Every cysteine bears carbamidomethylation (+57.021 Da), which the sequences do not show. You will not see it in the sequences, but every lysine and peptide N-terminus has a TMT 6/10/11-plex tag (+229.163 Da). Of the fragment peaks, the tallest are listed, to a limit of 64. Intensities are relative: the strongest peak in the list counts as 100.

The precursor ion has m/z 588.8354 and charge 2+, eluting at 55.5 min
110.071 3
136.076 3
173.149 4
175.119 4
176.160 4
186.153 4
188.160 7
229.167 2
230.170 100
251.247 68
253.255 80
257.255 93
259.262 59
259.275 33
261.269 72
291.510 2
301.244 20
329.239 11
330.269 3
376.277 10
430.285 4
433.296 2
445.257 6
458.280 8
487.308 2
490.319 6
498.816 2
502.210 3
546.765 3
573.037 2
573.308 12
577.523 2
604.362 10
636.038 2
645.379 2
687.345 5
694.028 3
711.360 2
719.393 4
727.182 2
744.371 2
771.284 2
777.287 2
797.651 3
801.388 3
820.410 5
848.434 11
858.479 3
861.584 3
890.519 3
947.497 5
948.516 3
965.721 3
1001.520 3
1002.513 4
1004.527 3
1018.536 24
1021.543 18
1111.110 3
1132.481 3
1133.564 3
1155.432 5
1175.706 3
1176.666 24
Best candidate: VEDNGGK (90%)
Mods: only the fixed ones
Molecular formula: C44[13C]8H87N11[15N]2O17
Theoretical neutral mass: 1175.6552 Da
Precursor mass error: +0.9 ppm
Backbone bonds with an ion: 6 of 6
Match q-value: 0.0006
Measured neutral mass: 1175.656 Da
Order taken from the database: none
Fragment matches:
110.071 3 ?
136.076 3 ?
173.149 4 ?
175.119 4 ?
176.160 4 ?
186.153 4 ?
188.160 7 ?
229.167 2 ?
230.170 100 intact tag
251.247 68 ?
253.255 80 ?
257.255 93 ?
259.262 59 ?
259.275 33 ?
261.269 72 ?
291.510 2 ?
301.244 20 a(1)
329.239 11 b(1)
330.269 3 ?
376.277 10 y(1)
430.285 4 a(2)
433.296 2 y(2)
445.257 6 ?
458.280 8 b(2)
487.308 2 ?
490.319 6 y(3)
498.816 2 ?
502.210 3 ?
546.765 3 ?
573.037 2 ?
573.308 12 b(3)
577.523 2 ?
604.362 10 y(4)
636.038 2 ?
645.379 2 ?
687.345 5 b(4)
694.028 3 ?
711.360 2 ?
719.393 4 y(5)
727.182 2 ?
744.371 2 b(5)
771.284 2 ?
777.287 2 ?
797.651 3 ?
801.388 3 b(6)
820.410 5 ?
848.434 11 y(6)
858.479 3 ?
861.584 3 ?
890.519 3 ?
947.497 5 ?
948.516 3 ?
965.721 3 ?
1001.520 3 ?
1002.513 4 ?
1004.527 3 ?
1018.536 24 ?
1021.543 18 ?
1111.110 3 ?
1132.481 3 ?
1133.564 3 ?
1155.432 5 ?
1175.706 3 ?
1176.666 24 parent

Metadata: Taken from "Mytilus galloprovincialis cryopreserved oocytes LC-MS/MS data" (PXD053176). The sample analysed here came from Mytilus galloprovincialis. Proteins were cut into peptides with trypsin. For these measurements the instrument was LTQ Orbitrap Elite.